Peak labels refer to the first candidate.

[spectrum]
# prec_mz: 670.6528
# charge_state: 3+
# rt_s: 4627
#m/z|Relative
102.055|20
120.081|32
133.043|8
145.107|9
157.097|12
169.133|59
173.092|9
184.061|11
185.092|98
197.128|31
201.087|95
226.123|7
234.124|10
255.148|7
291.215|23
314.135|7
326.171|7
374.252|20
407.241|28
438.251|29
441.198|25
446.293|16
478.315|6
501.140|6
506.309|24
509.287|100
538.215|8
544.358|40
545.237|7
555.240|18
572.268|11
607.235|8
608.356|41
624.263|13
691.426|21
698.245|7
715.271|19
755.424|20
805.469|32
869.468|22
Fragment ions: E immonium 102.055, F immonium 120.081, C(cam) immonium 133.043, a2 157.097, internal PV-CO 169.133, internal AE-CO 173.092, b2 185.092, internal PV 197.128, internal AE 201.087, y3 2+ 255.148, y1 291.215, b3 314.135, internal EPV 326.171, y2-CH4SO 374.252, y2 438.251, internal PVED 441.198, y3 509.287, y4-CH4SO 544.358, internal PVEDN 555.240, y4 608.356, y5-CH4SO 691.426, internal PVEDNC(cam) 715.271, y5 755.424, y6-CH4SO 805.469, y6 869.468
Top hit: (ac)-AAEPVEDNC(cam)INFVAM(ox)K(itraq4) 99%
Modifications: acetylation on the N-terminus, carbamidomethylation on C9, oxidation on M15 and an iTRAQ 4-plex tag on K16
Chemical formula: C83[13C]3H136N21[15N]O29S2
Monoisotopic mass: 2008.9356 Da
Mass error: +0.5 ppm
Cleavages seen: 8 of 15
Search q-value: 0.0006
Protein's organism: Homo sapiens
Observed mass: 2008.937 Da

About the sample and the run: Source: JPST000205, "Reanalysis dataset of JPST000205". The sample was obtained from Homo sapiens. Sample details: strain: HCT116; material: cells; health: colorectal cancer; itraq mix: metastatic clone (116, 117) vs non-metastatic parent clone (114, 115). Protease: trypsin. The mass spectrometer used for acquisition was LTQ Orbitrap Velos.